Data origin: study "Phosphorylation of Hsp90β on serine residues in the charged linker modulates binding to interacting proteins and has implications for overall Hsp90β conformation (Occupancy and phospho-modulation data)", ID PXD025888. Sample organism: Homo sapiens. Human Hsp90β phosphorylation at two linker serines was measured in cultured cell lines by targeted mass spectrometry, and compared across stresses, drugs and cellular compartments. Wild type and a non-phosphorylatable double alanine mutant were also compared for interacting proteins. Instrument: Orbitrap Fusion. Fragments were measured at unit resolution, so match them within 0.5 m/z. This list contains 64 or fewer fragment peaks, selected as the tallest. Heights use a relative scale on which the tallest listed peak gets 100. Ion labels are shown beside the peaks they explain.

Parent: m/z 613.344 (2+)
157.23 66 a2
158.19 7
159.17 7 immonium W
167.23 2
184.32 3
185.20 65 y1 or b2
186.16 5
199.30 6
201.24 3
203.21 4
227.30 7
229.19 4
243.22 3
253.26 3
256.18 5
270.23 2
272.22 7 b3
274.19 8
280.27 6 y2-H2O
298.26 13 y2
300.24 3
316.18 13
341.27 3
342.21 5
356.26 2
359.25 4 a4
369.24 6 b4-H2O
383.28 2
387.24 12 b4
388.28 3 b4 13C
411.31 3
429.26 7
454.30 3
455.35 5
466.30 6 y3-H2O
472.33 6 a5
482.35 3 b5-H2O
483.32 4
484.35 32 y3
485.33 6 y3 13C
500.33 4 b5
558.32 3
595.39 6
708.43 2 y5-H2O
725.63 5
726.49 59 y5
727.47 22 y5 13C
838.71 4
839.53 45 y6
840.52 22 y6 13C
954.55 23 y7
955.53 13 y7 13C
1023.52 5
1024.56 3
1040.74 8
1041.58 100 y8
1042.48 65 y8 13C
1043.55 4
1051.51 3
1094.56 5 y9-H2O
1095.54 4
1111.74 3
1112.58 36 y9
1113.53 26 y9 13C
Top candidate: LASDLLEWIR(+10.01)
Match probability: 0.99
Mods: a heavy SILAC label on R10
Monoisotopic mass: 1224.6742 Da
Bonds covered: 7 of 9
Measured neutral mass: 1224.673 Da
Order taken from the database: L6-E7, I9-R10